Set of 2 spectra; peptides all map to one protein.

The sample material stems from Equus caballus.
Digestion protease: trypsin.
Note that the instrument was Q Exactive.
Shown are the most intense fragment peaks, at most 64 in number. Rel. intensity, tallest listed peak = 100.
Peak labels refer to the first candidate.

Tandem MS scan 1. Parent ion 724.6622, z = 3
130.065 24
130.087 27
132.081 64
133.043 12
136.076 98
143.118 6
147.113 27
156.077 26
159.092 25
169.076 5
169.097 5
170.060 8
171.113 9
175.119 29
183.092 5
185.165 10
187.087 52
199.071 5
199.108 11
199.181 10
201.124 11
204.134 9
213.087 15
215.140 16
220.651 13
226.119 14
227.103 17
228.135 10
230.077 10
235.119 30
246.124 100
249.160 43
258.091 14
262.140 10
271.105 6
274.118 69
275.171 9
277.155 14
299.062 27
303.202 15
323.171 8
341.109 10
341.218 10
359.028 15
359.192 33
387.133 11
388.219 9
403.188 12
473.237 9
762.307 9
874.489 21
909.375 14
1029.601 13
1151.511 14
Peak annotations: y1-NH3 130.087, C(cam) immonium 133.043, Y immonium 136.076, y1 147.113, W immonium 159.092, a2 246.124, y2 262.140, b2 274.118, y3 359.192, y4 473.237, y6 762.307, y7 909.375, y9 1151.511
Peptide: SWYIEDNINKFC(cam)ENPDK
Chance of being right: 98%
Could also be: n/a

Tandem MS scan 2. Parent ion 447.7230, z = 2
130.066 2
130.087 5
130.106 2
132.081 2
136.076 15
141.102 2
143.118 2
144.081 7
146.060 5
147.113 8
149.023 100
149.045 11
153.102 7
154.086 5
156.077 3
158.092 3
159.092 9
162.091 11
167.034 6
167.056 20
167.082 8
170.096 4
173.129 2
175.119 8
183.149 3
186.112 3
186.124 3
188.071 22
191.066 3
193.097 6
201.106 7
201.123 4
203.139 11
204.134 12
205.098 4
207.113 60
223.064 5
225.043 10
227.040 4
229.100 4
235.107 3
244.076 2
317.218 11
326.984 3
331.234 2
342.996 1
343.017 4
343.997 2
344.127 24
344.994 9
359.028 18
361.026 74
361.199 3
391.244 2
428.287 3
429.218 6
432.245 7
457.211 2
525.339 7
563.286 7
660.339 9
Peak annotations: y1-NH3 130.087, y1 147.113, y2-H2O 186.124, y2 204.134, a2 207.113, b2 235.107, y3 317.218, internal PMD 344.127, y4 432.245, internal PMDI 457.211, y5 563.286, y6 660.339
Peptide: SFPMDIGK
Chance of being right: 99%
Could also be: n/a

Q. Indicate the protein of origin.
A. Coagulation factor V (F5, F7DZ01).